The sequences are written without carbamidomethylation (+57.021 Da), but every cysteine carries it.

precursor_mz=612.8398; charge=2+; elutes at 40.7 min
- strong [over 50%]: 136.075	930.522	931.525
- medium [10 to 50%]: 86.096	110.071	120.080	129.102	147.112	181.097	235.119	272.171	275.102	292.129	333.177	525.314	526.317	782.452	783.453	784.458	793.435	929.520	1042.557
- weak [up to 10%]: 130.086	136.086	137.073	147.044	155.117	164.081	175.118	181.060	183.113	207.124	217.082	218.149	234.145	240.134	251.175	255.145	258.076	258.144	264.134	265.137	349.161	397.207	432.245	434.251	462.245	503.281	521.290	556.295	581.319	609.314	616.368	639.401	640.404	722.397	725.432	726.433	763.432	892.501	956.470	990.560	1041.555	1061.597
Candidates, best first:
  (+26)-HANLFIAVGEK (0.85)
Mods: an acetaldehyde adduct on the N-terminus; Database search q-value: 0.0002; Measured neutral mass: 1223.665 Da; Order taken from the database: G9-E10
Peak identities: {"y1": 147.11, "y3": 333.18, "y4": 432.25, "y5": 503.28, "y6": 616.37, "y7": 763.43, "y9": 990.56, "y10": 1061.60, "b1": 164.08, "b2": 235.12, "b3": 349.16, "b4": 462.25, "b5": 609.31, "b6": 722.40, "b7": 793.44, "b8": 892.50, "y1-H2O": 129.10, "y1-NH3": 130.09, "y2-H2O": 258.14, "a1": 136.09, "a2": 207.12, "a4": 434.25, "a5": 581.32, "L/I immonium": 86.10, "H immonium": 110.07, "F immonium": 120.08}

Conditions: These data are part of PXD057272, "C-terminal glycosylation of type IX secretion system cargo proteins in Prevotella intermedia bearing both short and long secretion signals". Organism(s): Prevotella intermedia ATCC 25611 = DSM 20706. Experimental condition: strain: ATCC 25611; medium: brain-heart infusion and tryptic soy broth with hemin, vitamin K and cysteine; time: 24 h growth. Digestion enzyme: trypsin. These spectra were measured on Orbitrap Fusion Lumos.